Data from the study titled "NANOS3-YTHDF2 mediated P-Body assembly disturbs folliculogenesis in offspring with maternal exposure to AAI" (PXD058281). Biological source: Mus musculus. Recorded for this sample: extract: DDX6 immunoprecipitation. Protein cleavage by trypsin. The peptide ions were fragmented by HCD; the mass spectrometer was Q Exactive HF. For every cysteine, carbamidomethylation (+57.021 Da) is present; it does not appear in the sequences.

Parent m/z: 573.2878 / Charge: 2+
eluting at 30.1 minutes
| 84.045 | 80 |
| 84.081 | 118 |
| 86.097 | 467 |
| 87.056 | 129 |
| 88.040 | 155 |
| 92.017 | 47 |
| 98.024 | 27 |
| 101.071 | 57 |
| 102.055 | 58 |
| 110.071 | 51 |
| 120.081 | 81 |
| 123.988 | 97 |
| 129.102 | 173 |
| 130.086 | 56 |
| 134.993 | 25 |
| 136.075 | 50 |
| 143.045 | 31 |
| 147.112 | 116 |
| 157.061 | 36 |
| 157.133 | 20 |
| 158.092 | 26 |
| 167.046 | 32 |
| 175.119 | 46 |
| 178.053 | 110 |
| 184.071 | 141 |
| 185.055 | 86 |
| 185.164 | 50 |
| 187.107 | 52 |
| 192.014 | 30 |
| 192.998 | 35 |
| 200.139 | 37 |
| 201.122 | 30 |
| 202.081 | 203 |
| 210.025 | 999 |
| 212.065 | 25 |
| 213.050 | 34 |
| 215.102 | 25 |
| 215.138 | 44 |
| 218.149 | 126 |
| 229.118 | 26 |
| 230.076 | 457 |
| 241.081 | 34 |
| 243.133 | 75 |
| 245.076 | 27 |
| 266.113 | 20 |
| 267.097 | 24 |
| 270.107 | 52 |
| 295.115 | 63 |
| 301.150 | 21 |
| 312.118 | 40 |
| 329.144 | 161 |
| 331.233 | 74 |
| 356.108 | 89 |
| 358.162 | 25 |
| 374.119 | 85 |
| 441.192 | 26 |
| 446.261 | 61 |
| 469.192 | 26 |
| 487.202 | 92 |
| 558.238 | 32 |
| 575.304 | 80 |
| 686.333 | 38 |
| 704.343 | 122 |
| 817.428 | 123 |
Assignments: 147.112 [y(1) +K] | 218.149 [y(2) +A] | 331.233 [y(3) +L] | 446.261 [y(4) +D] | 575.304 [y(5) +E] | 704.343 [y(6) +E] | 817.428 [y(7) +I] | 230.076 [b(2) +ND] | 329.144 [b(3) +V] | 129.102 [y(1)-H2O] | 130.086 [y(1)-NH3] | 200.139 [y(2)-H2O] | 201.122 [y(2)-NH3] | 686.333 [y(6)-H2O] | 212.065 [b(2)-H2O] | 213.050 [b(2)-NH3] | 312.118 [b(3)-NH3] | 87.056 [a(1)] | 202.081 [a(2)] | 301.150 [a(3)] | 187.107 [DV-CO internal] | 215.102 [DV internal] | 215.138 [IE-CO internal] | 229.118 [DL internal] | 243.133 [IE internal] | 245.076 [ED internal] | 356.108 [EED-H2O internal] | 358.162 [EDL internal] | 374.119 [EED internal] | 487.202 [IEED internal] | 84.045 [immonium E-H2O] | 84.081 [immonium K-NH3] | 86.097 [immonium L/I] | 88.040 [immonium D] | 102.055 [immonium E]
Proposed peptide: NDVIEEDLAK - almost certain
PTMs: none; Formula: C48H80N12O20; Monoisotopic mass: 1144.5612 Da; Error: -0.1 ppm; Backbone bonds with an ion: 8 of 9; Protein: PAN2-PAN3 deadenylation complex subunit Pan3 (Pan3, Q640Q5); Position in protein: 764-773; Order not shown by the fragments: N1-D2